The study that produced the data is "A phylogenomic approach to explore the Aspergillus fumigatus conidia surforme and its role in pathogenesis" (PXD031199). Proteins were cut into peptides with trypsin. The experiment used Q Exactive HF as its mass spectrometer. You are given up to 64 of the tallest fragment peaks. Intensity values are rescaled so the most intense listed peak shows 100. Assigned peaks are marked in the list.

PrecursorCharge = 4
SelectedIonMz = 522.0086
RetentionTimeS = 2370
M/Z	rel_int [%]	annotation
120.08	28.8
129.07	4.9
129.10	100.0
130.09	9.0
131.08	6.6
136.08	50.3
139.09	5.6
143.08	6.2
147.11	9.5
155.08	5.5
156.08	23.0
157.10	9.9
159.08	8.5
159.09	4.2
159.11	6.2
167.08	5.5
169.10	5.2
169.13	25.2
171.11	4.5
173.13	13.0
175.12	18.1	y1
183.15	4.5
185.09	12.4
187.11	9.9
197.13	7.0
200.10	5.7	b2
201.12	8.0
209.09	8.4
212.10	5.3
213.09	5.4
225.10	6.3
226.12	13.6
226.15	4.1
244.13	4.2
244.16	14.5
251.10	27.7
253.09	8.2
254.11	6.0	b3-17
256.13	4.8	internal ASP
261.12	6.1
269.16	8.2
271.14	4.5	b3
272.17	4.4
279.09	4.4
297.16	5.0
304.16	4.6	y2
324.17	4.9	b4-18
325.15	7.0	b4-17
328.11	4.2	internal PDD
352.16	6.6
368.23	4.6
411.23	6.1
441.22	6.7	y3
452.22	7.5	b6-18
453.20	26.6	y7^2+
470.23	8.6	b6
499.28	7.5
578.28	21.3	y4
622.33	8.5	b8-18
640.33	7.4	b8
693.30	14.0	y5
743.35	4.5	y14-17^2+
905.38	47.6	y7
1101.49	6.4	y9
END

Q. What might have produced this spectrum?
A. QAAAAGLGVSASPVPDDHHER
Certainty: 99%
Alternatives: none found

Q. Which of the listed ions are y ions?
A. y1, y2, y3, y4, y5, y7 and y9.

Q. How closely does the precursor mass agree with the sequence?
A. Calc. m/z 522.0082, error +0.8 ppm.

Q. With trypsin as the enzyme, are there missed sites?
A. It has none.

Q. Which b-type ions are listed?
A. b2, b3, b6 and b8.